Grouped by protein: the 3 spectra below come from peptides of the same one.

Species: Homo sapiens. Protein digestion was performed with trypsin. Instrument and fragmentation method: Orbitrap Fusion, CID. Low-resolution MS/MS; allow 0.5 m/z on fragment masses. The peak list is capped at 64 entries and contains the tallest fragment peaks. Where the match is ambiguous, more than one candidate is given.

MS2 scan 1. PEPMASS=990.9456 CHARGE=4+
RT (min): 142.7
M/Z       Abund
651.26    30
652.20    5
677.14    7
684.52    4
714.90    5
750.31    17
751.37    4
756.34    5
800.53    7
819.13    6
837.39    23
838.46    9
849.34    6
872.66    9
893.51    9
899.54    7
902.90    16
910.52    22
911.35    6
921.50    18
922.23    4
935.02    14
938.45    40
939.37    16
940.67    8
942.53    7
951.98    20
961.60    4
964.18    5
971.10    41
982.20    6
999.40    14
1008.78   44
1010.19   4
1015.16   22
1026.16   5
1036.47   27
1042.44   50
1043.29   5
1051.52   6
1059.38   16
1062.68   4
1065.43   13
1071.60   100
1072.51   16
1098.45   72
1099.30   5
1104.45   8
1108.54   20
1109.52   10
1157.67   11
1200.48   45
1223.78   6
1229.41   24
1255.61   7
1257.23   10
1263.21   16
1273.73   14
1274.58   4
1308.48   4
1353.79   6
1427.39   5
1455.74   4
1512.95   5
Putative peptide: [+229.1629]-GPC[+57.0215]PDGHFYLEHSAAC[+57.0215]LPC[+57.0215]FC[+57.0215]FGITSVC[+57.0215]QSTR
How sure: near certain
Competing matches: none in contention
Fragment annotation: 651.26 -> y5, 652.20 -> y5 M+1, 750.31 -> y6, 751.37 -> y6 M+1, 756.34 -> b5, 837.39 -> y7, 838.46 -> y7 M+1, 899.54 -> b14++, 902.90 -> b21+++, 910.52 -> y15++, 921.50 -> y8-NH3, 935.02 -> b15++, 938.45 -> y8, 939.37 -> y8 M+1, 951.98 -> b22+++, 971.10 -> b23+++, 1008.78 -> b24+++, 1015.16 -> b16++, 1042.44 -> b25+++, 1051.52 -> y9, 1071.60 -> b17++, 1108.54 -> y10, 1109.52 -> y10 M+1, 1157.67 -> b28+++, 1200.48 -> b19++ or b29+++, 1255.61 -> y11, 1263.21 -> b31+++, 1273.73 -> b20++, 1353.79 -> b21++, 1455.74 -> b23++

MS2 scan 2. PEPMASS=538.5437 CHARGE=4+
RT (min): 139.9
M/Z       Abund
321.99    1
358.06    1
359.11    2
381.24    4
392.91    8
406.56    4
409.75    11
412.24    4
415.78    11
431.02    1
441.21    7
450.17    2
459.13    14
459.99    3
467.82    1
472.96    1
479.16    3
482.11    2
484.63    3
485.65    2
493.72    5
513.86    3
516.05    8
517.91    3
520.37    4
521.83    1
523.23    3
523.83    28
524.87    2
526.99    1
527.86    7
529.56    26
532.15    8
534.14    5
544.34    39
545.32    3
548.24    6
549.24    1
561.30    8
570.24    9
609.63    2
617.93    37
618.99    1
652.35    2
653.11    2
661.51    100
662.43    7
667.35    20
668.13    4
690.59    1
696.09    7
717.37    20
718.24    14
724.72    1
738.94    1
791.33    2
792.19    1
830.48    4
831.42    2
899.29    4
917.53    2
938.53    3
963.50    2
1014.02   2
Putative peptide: [+229.1629]-QPDFISFGLVGGRPEFR
How sure: near certain
Competing matches: none in contention
Fragment annotation: 381.24 -> y6++, 409.75 -> y7++, 415.78 -> b5++, 459.13 -> y8++ or b6++, 516.05 -> y9++, 544.34 -> y10++, 548.24 -> y4, 549.24 -> y4 M+1, 561.30 -> b8++, 570.24 -> b3, 617.93 -> y11++ or b9++, 661.51 -> y12++, 667.35 -> b10++, 696.09 -> b11++, 717.37 -> b4, 830.48 -> b5, 831.42 -> b5 M+1

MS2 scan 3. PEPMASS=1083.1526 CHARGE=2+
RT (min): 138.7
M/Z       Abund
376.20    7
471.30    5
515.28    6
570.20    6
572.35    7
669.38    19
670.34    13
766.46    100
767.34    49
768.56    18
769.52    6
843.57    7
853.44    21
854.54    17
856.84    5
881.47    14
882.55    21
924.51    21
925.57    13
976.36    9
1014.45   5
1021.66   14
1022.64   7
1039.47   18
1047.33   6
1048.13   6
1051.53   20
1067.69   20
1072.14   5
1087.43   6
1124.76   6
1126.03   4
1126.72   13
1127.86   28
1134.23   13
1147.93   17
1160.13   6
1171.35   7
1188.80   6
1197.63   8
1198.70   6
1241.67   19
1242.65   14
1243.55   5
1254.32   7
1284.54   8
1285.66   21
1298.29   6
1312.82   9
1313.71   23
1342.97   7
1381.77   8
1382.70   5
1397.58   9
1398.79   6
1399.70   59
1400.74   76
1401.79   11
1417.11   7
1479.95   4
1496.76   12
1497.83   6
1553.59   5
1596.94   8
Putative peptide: [+229.1629]-IQVVVLSASDASPPPVK[+229.1629]
How sure: near certain
Competing matches: none in contention
Fragment annotation: 376.20 -> y1, 471.30 -> b2, 570.20 -> b3, 572.35 -> y3, 669.38 -> y4 or b4, 766.46 -> y5, 767.34 -> y5 M+1, 853.44 -> y6, 881.47 -> b6, 924.51 -> y7, 925.57 -> y7 M+1, 1021.66 -> b8-H2O, 1039.47 -> y8, 1126.72 -> b9, 1197.63 -> y10, 1198.70 -> y10 M+1, 1241.67 -> b10, 1242.65 -> b10 M+1, 1284.54 -> y11, 1312.82 -> b11, 1381.77 -> b12-H2O, 1397.58 -> y12, 1399.70 -> b12, 1496.76 -> y13 or b13

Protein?
Basement membrane-specific heparan sulfate proteoglycan core protein (HSPG2, P98160).